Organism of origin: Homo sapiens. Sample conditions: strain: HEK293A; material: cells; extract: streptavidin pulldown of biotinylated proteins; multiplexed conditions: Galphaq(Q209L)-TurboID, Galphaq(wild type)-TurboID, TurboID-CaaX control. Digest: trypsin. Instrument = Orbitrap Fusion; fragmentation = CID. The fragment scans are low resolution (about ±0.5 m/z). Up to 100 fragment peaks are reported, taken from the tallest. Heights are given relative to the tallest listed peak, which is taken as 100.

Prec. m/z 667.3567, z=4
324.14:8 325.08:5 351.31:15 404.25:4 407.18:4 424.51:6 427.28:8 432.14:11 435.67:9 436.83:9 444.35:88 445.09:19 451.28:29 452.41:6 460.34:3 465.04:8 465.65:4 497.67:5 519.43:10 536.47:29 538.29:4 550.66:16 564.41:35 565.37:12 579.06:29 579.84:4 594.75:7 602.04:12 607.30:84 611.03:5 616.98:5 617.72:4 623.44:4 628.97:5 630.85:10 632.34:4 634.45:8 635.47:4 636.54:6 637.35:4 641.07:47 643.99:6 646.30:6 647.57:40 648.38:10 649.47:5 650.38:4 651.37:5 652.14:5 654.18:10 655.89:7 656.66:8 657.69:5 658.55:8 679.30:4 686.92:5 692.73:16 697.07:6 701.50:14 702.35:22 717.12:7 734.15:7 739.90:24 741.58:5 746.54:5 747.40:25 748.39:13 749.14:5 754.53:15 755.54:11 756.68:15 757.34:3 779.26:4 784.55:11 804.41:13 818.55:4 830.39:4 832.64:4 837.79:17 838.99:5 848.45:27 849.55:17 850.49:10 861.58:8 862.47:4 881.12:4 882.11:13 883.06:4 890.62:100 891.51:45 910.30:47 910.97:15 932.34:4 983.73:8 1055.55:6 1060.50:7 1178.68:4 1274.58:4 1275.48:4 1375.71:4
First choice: [TMTpro]-VDIN[Deamidated]TPDVDVHGPDWHLK[TMTpro]
How sure: 95%
Competing matches: n/a
Mods: a TMTpro tag on the N-terminus, deamidation on N4 and a TMTpro tag on K18
Chemical formula: C108[13C]14H186N26[15N]4O36
Calculated monoisotopic mass: 2665.3997 Da
Backbone bonds with an ion: 16 of 17
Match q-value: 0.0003
Protein: Neuroblast differentiation-associated protein AHNAK (AHNAK, Q09666)
Protein positions: 4762-4779
Protein's organism: Homo sapiens
Neutral mass: 2665.398 Da
Order not shown by the fragments: P13-D14
Interpreted peaks: y1 451.28 | y2 564.41 | y3 701.50 | y3²⁺ 351.31 | y4²⁺ 444.35 | y7²⁺ 579.06 | y8²⁺ 647.57 | y9²⁺ 697.07 | y9³⁺ 465.04 | y10²⁺ 754.53 | y11²⁺ 804.41 | y11³⁺ 536.47 | y12²⁺ 861.58 | y13²⁺ 910.30 | y13³⁺ 607.30 | y14³⁺ 641.07 | b1 404.25 | b2 519.43 | b3 632.34 | b4 747.40 | b5 848.45 | b7 1060.50 | b9 1274.58 | b12²⁺ 784.55 | b14²⁺ 890.62 | y1 isotope 452.41 | y2 isotope 565.37 | b4 isotope 748.39 | b5 isotope 849.55 | b9 isotope 1275.48